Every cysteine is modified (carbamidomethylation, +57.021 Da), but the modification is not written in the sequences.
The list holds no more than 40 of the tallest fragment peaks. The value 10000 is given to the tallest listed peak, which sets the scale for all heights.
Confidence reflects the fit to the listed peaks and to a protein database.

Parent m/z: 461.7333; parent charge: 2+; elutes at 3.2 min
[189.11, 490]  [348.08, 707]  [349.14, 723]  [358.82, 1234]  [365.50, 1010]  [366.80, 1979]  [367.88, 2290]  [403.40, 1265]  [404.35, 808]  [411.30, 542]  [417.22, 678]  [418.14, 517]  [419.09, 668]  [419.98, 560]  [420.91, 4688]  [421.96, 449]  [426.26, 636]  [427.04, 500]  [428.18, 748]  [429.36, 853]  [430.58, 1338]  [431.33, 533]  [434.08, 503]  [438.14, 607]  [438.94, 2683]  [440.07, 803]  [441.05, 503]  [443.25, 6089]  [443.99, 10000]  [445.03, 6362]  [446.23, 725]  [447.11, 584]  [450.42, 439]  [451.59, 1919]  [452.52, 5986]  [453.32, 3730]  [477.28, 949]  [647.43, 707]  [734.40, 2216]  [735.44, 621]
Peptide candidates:
#1 TSSGLQSSR [firm]
Molecular formula: C35H63N13O16
Share of listed intensity explained: 25%
Backbone bonds with an ion: 5 of 8
Protein match: CREB-regulated transcription coactivator 3 (Crtc3, Q91X84)
Protein positions: 320-328
Protein's organism: Mus musculus
Marked peaks: b2 = 189.11, y3 = 349.14, y7-H2O++ = 358.82, y7++ = 367.88, y8++ = 411.30, b5-H2O = 428.18, b5 = 446.23, precursor-H2O++ = 452.52, y4 = 477.28, y6 = 647.43, y7 = 734.40, y7 iso1 = 735.44

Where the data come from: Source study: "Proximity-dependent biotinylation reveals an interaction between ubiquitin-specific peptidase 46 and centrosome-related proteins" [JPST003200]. Biological source: Mus musculus. Sample details: strain: Neuro2a; material: cells; treatment: biotin; extract: streptavidin pull-down, SDS-PAGE gel slice, in-gel trypsin digest; method: nanoLC C18, LTQ-Orbitrap Velos Pro, data-dependent CID. Proteolytic enzyme: trypsin. Low-resolution MS/MS; allow 0.5 m/z on fragment masses.